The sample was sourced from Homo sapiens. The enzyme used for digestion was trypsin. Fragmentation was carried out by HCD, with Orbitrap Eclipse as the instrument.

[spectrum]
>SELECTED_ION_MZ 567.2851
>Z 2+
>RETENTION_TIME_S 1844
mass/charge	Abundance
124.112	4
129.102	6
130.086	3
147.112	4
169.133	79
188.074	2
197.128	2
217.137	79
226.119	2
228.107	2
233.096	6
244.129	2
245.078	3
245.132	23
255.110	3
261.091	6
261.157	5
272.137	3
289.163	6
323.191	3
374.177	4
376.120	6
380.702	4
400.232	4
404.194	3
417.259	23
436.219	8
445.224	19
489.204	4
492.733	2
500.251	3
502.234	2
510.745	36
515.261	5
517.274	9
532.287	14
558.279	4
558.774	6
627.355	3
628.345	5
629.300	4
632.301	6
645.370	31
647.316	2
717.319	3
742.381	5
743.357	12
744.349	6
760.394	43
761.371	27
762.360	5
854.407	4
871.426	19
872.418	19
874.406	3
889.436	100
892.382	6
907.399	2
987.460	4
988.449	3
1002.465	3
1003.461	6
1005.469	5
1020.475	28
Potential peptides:
1. LMEDLDRNK (99%)
Mass error: +0.9 ppm | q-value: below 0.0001 | Protein's organism: Homo sapiens | Residues whose order the peaks leave open: none
What each peak is: 889.44 -> y7 | 217.14 -> a2 | 760.39 -> y6 | 510.75 -> y8++ | 645.37 -> y5 | 1020.48 -> y8 | 245.13 -> b2 | 417.26 -> y3 | 872.42 -> y7-NH3 | 445.22 -> y7++ | 871.43 -> y7-H2O | 532.29 -> y4 | 436.22 -> y7-H2O++ | 376.12 -> MED internal | 1003.46 -> y8-NH3 | 129.10 -> y1-H2O | 233.10 -> ME-CO internal | 261.09 -> ME internal | 558.77 -> parent-NH3++ | 628.35 -> y5-NH3 | 261.16 -> y2 | 515.26 -> y4-NH3 | 742.38 -> y6-H2O | 558.28 -> parent-H2O++ | 489.20 -> b4 | 147.11 -> y1 | 987.46 -> b8 | 400.23 -> y3-NH3 | 380.70 -> y6++ | 374.18 -> b3 | 1002.47 -> y8-H2O | 130.09 -> y1-NH3 | 500.25 -> DLDR internal | 272.14 -> DR internal | 627.36 -> y5-H2O | 323.19 -> y5++ | 717.32 -> b6 | 245.08 -> ED internal | 502.23 -> y8-NH3++ | 244.13 -> y2-NH3